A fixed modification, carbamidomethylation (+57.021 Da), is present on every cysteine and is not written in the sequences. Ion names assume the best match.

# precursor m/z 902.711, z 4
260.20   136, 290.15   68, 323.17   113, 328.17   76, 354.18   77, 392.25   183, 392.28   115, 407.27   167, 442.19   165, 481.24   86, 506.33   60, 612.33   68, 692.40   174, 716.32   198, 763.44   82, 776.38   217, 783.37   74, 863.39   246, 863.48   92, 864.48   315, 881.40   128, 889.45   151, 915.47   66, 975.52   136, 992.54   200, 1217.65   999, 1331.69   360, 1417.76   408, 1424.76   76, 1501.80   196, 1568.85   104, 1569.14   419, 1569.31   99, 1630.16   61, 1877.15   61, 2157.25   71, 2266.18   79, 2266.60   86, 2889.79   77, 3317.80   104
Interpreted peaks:
ion	m/z
y2	260.20
y3	407.27
y4	506.33
y6	692.40
y7	763.44
y8	864.48
y9	992.54
y11	1217.65
y12	1331.69
y14	1501.80
b3	290.15
b8	881.40
y9-NH3	975.52
b8-H2O	863.39
int. PQQ	354.18
Suggested sequence: FAAEEFSVPAATSAIITDDGIGINPQQTAGEVFLK (prob. 90%)
Modifications: none | Chemical formula: C162H251N39O54 | From protein: Ubiquitin-fold modifier 1 (C4QLP6) | Residues: 35-69 | Measured neutral mass: 3606.815 Da | Residues whose order the peaks leave open: F1-A3, E4-V8, P9-I21, G22-I23, P25-Q26, G30-E31, L34-K35

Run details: Material from Schistosoma mansoni was analysed. Experimental condition: material: esophageal fragment; time: adult, 45 days after mouse infection. The sample was digested using trypsin.